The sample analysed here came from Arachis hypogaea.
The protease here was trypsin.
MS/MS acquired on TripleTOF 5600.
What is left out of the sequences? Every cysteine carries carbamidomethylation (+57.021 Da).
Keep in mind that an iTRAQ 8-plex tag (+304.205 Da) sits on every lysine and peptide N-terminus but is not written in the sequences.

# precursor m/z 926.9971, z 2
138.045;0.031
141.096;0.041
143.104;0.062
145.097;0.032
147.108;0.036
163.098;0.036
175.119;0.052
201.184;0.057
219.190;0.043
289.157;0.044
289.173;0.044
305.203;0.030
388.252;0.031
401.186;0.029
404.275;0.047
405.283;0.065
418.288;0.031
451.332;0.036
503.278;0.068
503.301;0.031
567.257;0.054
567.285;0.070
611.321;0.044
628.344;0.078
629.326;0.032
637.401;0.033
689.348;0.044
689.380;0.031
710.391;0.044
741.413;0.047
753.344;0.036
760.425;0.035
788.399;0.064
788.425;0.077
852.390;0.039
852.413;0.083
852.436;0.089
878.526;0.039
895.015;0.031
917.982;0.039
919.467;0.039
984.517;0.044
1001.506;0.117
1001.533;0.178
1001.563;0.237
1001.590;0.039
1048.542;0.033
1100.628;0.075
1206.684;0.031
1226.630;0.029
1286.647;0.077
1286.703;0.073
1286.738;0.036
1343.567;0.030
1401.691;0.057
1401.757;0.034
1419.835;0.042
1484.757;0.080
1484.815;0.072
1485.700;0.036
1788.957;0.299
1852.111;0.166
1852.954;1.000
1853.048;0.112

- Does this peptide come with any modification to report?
  Affirmative: oxidation on M1.

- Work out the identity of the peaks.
  1001.53 -> y8; 852.41 -> b4; 628.34 -> y5; 1100.63 -> y9; 1286.70 -> y10; 567.29 -> b2; 1401.69 -> y11; 175.12 -> y1; 741.41 -> y6; 689.35 -> b3-CH4SO; 611.32 -> y5-NH3; 289.16 -> y2; 984.52 -> y8-NH3; 917.98 -> precursor-H2O^2; 753.34 -> b3; 401.19 -> y3-NH3

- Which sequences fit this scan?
  M[Oxidation]DWVPYIPLENR
Probability: 99%
Not ruled out: nothing close

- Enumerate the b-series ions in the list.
  b2, b3 and b4.

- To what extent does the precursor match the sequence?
  Calculated m/z: 926.9821; error: +16.2 ppm.

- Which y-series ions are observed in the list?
  y1, y2, y5, y6, y8, y9, y10 and y11.